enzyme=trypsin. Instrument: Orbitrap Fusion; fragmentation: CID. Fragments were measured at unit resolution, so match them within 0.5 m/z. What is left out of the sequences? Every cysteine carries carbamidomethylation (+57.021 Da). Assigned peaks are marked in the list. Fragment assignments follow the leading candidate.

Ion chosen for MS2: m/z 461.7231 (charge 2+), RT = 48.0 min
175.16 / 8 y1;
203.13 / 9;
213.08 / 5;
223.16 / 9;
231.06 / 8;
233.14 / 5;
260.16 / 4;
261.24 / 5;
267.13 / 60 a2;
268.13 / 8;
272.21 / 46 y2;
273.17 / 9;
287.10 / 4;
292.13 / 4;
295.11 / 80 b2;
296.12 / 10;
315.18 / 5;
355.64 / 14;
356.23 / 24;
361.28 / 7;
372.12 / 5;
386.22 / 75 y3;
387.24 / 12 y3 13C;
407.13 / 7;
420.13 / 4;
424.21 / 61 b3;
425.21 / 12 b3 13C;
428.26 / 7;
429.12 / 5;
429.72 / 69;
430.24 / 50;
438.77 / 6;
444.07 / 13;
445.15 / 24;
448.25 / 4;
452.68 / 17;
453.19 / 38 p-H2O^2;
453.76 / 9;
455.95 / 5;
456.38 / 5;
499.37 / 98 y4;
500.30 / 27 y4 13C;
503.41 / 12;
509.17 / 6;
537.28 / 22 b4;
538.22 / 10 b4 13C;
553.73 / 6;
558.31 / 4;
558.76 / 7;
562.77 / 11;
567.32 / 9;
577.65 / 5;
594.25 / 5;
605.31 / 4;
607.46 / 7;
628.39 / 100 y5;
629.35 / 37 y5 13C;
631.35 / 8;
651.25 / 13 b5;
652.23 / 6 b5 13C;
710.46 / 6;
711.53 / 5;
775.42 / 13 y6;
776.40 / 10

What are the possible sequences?
M(+15.99)FEINPR
Confidence: near certain

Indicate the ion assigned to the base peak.
The annotation at m/z 628.39 is y5, which stands for the last 5 residues (EINPR), charge 1+.